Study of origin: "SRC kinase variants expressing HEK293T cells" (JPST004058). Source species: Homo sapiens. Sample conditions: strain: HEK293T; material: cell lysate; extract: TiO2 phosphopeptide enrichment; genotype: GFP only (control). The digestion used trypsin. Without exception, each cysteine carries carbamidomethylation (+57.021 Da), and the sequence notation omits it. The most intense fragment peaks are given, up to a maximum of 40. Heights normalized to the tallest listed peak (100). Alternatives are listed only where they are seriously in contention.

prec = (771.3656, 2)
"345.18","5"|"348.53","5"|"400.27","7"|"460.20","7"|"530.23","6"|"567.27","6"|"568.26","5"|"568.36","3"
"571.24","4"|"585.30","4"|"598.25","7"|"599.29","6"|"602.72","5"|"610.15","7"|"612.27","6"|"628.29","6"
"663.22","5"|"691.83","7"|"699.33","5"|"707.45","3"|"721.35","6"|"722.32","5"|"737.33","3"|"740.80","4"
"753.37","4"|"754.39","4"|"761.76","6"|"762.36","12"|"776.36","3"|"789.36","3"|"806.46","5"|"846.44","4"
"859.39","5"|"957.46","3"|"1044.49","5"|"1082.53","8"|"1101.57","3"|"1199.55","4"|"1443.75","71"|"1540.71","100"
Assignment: SGSLDSELSVS(ph)PKR - 0.98
Error: +2.1 ppm | Share of listed intensity explained: 18% | Bond coverage: 6 of 13 | Neutral mass: 1540.717 Da
Annotated peaks:
400.27 → y3
567.27 → y4
753.37 → y6
1082.53 → y9
699.33 → y12 2+
345.18 → b4
460.20 → b5
789.36 → b8
568.36 → y5-H3PO4
957.46 → b10-H2O
1044.49 → b11-H3PO4
762.36 → p-H2O 2+